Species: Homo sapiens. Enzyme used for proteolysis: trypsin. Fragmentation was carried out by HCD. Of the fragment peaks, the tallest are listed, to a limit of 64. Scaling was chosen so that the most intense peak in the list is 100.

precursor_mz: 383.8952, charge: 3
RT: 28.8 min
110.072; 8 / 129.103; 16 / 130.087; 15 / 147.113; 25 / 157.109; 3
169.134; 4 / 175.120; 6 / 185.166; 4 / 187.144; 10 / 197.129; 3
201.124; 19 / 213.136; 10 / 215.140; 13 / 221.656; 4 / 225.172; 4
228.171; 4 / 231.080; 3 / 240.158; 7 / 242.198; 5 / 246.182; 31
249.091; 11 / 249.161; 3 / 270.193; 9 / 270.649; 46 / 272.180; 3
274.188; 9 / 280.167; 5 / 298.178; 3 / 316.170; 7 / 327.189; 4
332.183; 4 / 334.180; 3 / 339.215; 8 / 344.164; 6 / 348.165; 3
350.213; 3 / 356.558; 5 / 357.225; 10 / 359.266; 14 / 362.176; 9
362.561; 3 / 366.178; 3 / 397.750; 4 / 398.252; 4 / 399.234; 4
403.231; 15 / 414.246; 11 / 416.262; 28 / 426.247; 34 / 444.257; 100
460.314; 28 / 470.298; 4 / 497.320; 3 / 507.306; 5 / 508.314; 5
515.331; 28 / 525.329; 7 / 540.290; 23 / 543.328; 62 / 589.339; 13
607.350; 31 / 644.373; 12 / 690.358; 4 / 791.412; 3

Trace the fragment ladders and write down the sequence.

In neutral form, the 3+ precursor at m/z 383.8952 has a mass of 1148.664 Da.

y-ion series, C-terminus onward, starting at 19.018 (water plus a proton):
y1 147.113: +128.095 = K
y2 246.182: +99.069 = V
y3 359.266: +113.084 = L/I
y4 460.314: +101.048 = T
y5 607.350: +147.036 = M(+15.99)
Between the last y ion and the whole peptide (MH+): 542.32 = an unassigned stretch

Series: b; read from: N-terminus; start: a proton (1.007):
b2 270.193: +269.186 = perhaps L/I + R (order unknown)
b3 357.225: +87.032 = S
b4 444.257: +87.032 = S
b5 543.328: +99.071 = V
b6 690.358: +147.030 = M(+15.99)
b7 791.412: +101.054 = T
The gap from the last b ion to the whole peptide (MH+, less water) is 340.25, which corresponds to an unassigned stretch

Combined: [269.186 Da]SSVM[Oxidation]TLVK. These steps give only the mass of each gap. L is written for L/I.

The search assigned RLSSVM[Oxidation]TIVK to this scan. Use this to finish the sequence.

RL weighs 269.185, for the gap of 269.186.
Calculated mass 1148.659 Da; observed 1148.664 Da.

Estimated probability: 99%
Identified fragments:
* 129.103 = y(1)-H2O
* 130.087 = y(1)-NH3
* 147.113 = y(1)
* 187.144 = int(TI-CO)
* 197.129 = int(TI-H2O)
* 201.124 = int(LS)
* 215.140 = int(TI)
* 221.656 = y(4)-H2O++
* 228.171 = y(2)-H2O
* 231.080 = int(M[Oxidation]T-H2O)
* 242.198 = a(2)
* 246.182 = y(2)
* 249.091 = int(M[Oxidation]T)
* 270.193 = b(2)
* 339.215 = b(3)-H2O
* 344.164 = int(M[Oxidation]TI-H2O)
* 357.225 = b(3)
* 359.266 = y(3)
* 362.176 = int(M[Oxidation]TI)
* 362.561 = prec-CH4SO+++
* 416.262 = a(4)
* 426.247 = b(4)-H2O
* 444.257 = b(4)
* 460.314 = y(4)
* 515.331 = a(5)
* 543.328 = b(5)
* 589.339 = y(5)-H2O
* 607.350 = y(5)
* 690.358 = b(6)
* 791.412 = b(7)